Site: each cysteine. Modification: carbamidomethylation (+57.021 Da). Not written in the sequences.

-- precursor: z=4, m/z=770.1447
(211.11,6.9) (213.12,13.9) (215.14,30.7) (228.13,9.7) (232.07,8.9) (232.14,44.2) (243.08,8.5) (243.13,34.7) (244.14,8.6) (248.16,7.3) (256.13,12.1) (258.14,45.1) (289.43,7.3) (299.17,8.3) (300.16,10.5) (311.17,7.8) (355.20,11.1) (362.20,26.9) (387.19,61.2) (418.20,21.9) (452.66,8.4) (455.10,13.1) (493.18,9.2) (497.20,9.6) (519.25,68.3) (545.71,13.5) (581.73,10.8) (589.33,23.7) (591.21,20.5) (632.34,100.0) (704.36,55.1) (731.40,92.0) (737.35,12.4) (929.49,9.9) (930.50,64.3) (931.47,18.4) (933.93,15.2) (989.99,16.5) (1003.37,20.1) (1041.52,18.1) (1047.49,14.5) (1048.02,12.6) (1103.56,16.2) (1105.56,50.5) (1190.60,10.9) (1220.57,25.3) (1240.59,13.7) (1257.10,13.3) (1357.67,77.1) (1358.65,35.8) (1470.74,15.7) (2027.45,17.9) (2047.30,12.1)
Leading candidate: SGIEIVTTALNLEEHIHDCTLVITGEGR, probability 90%
Mods: only the fixed ones
Cleavages seen: 13 of 27
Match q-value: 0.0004
Precursor neutral mass: 3076.550 Da
Annotated peaks: 215.14 (int(TL)) | 228.13 (int(LN)) | 232.14 (y2) | 243.13 (int(IE)) | 258.14 (b3) | 300.16 (int(GIE)) | 387.19 (b4) | 418.20 (y4) | 519.25 (y5) | 632.34 (y6) | 731.40 (y7) | 929.49 (b17++) | 989.99 (y17++) | 1103.56 (y19++) | 1105.56 (y10) | 1220.57 (y11) | 1357.67 (y12) | 1470.74 (y13)

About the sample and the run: The proteins underwent trypsin digestion.